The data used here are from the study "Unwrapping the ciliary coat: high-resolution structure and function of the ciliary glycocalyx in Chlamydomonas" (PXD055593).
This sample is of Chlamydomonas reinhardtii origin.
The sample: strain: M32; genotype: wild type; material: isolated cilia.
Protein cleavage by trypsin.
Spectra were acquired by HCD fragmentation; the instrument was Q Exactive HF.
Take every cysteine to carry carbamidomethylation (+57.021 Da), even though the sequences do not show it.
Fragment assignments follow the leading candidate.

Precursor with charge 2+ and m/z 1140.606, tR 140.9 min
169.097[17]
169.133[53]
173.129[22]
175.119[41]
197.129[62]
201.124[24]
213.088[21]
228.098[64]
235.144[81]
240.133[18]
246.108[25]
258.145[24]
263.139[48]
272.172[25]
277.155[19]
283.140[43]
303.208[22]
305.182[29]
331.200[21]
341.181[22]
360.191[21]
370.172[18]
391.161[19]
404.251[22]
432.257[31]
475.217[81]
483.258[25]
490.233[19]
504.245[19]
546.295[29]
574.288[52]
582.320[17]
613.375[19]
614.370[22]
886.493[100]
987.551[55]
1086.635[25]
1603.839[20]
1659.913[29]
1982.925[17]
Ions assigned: y9 (886.49), internal PVYD (475.22), a2 (235.14), internal TGS-H2O (228.10), y10 (987.55), internal PVYDV (574.29), b2 (263.14), internal PGQ (283.14), y3 (305.18), y16 (1659.91), internal TGS (246.11), internal PGQSI (483.26), y2-NH3 (201.12), internal VTG (258.15), y4 (404.25), internal PVY (360.19), b5-H2O (490.23), internal PGQS (370.17), internal VTG-H2O (240.13)
Proposed sequence: YVTGSIPVYDVVTPGQSIVSAK
Confidence in the match: 0.90
Not ruled out: none
Modified residues: none
Intensity explained: 59%
Bonds covered: 6 of 21
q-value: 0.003
Observed mass: 2279.197 Da
Specificity: one end was not made by the enzyme
Order taken from the database: Y1-V2, T3-I6, P7-V12, P14-I18, S20-K22